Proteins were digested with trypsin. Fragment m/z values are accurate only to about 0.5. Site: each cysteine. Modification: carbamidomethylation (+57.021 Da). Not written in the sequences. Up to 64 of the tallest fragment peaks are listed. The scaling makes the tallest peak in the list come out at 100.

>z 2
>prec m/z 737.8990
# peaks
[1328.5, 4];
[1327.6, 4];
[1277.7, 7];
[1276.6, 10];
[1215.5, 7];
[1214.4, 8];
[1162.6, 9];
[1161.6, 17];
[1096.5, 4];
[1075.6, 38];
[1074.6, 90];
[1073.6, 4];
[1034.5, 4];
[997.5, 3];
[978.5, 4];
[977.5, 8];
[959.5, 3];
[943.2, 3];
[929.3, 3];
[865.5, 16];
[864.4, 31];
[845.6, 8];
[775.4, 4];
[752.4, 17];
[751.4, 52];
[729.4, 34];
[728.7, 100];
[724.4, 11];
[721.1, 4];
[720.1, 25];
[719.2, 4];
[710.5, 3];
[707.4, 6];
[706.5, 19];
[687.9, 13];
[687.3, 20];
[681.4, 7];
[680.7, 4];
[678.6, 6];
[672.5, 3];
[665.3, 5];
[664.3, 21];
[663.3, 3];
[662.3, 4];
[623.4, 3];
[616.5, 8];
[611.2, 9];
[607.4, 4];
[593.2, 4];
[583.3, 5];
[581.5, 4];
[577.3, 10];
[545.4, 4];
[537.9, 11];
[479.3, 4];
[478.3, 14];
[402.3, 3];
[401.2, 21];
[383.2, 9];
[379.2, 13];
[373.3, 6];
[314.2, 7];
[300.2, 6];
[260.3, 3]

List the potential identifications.
1. TPDSPILSSVVFGR [0.99]

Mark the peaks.
379.2 y3
478.3 y4
577.3 y5
664.3 y6
751.4 y7
864.4 y8
977.5 y9
1074.6 y10
537.9 y10^2
1161.6 y11
581.5 y11^2
1276.6 y12
687.3 y13^2
314.2 b3
401.2 b4
611.2 b6
724.4 b7
997.5 b10
1096.5 b11
959.5 y9-H2O
383.2 b4-H2O
593.2 b6-H2O
706.5 b7-H2O
373.3 a4
583.3 a6
728.7 parent-H2O^2
402.3 b4+i
479.3 y4+i
665.3 y6+i
752.4 y7+i
865.5 y8+i
978.5 y9+i
1075.6 y10+i
1162.6 y11+i
1277.7 y12+i

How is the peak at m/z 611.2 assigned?
The ion b6 gives the peak at m/z 611.2; it corresponds to the first 6 residues (TPDSPI), charge 1+.

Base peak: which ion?
At m/z 728.7: parent-H2O^2, corresponding to the whole peptide after loss of water.